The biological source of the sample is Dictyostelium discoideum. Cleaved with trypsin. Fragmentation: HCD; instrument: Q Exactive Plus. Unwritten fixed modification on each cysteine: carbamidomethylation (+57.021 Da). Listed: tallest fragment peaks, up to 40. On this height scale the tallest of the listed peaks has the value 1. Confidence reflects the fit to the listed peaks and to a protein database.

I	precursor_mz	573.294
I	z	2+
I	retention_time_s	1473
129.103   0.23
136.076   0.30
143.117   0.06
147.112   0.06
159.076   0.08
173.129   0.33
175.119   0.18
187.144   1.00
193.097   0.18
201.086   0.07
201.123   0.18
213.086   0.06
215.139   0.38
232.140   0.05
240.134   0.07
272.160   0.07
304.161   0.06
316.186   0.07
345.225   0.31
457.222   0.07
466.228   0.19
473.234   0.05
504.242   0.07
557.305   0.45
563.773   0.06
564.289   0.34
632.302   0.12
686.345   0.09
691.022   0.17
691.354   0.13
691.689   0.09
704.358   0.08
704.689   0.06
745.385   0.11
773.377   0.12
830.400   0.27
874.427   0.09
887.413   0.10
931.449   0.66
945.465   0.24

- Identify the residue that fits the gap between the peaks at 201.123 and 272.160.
  Delta = 71.037; match: alanine (A) (residue mass 71.037).

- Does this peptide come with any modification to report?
  Modifications to report: none.

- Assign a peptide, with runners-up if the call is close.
  SLAEIQAEER
Reliability: 99%

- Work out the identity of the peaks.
  175.12 → y1
304.16 → y2
504.24 → y4
632.30 → y5
745.39 → y6
874.43 → y7
945.47 → y8
473.23 → y8++
201.12 → b2
272.16 → b3
173.13 → a2
564.29 → precursor-H2O++